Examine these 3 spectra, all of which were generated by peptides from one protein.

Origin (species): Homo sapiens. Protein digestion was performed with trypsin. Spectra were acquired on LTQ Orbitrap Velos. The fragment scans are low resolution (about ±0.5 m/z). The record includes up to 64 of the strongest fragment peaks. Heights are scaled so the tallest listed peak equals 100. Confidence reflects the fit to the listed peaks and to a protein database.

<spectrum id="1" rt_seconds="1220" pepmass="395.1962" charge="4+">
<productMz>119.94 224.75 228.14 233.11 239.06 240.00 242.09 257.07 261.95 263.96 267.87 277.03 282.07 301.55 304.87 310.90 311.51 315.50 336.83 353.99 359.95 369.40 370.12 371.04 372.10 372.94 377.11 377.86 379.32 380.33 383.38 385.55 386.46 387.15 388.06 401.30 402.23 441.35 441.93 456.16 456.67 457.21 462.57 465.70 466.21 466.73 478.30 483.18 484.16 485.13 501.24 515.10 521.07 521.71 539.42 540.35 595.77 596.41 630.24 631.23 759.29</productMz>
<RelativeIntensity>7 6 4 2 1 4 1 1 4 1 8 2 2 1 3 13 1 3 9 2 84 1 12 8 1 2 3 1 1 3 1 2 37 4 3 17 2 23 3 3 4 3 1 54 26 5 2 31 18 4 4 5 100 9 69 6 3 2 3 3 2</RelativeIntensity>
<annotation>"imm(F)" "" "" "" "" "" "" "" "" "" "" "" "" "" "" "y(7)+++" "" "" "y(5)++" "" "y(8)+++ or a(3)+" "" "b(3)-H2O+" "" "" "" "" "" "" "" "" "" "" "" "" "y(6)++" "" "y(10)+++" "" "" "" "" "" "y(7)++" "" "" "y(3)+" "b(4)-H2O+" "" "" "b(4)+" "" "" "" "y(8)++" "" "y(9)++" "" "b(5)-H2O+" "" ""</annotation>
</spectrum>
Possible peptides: {"QQMIFEEHGFRR": "99%"}

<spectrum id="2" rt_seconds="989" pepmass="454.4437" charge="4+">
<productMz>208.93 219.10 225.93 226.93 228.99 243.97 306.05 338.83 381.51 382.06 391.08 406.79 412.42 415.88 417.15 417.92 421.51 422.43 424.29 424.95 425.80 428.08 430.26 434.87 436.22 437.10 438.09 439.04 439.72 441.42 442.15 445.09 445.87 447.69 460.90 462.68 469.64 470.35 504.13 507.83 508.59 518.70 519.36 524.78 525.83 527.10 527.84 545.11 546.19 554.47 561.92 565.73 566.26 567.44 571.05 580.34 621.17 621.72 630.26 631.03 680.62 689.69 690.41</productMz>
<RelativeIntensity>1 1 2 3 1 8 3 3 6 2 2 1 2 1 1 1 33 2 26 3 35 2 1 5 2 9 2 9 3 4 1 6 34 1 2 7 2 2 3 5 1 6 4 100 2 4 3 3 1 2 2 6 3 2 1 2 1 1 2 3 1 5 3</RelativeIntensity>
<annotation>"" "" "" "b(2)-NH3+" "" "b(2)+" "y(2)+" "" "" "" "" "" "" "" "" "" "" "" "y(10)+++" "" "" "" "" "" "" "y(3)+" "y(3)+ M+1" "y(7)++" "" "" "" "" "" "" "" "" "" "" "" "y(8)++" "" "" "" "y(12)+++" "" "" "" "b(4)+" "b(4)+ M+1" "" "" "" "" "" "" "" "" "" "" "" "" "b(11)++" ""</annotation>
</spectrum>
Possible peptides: {"DQWDKQHDMGHMMR": "99%"}

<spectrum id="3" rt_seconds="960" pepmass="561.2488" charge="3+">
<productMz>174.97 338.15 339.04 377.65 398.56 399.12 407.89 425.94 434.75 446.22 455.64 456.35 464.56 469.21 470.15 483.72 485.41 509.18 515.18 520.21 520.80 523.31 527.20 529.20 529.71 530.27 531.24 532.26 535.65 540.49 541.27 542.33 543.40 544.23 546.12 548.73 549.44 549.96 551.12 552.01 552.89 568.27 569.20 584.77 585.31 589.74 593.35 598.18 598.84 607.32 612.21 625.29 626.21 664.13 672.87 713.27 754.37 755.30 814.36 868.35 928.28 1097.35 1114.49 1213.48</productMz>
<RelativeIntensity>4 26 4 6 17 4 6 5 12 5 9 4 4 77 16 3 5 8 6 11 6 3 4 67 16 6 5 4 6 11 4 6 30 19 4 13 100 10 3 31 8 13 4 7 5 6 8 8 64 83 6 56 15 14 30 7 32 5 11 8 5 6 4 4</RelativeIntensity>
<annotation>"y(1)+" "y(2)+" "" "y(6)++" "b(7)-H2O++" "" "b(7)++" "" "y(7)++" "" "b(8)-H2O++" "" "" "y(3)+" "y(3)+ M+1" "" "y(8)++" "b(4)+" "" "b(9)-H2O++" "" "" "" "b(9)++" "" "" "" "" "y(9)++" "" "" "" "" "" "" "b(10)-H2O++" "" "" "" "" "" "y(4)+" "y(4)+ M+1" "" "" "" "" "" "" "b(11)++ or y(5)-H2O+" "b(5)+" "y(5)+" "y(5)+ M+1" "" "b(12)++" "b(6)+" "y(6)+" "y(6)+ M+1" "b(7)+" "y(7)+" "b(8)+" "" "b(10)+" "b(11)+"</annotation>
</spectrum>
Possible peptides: {"HEEICTTNEGVMYR": "99%"}

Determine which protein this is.
Fibronectin (FN1, P02751).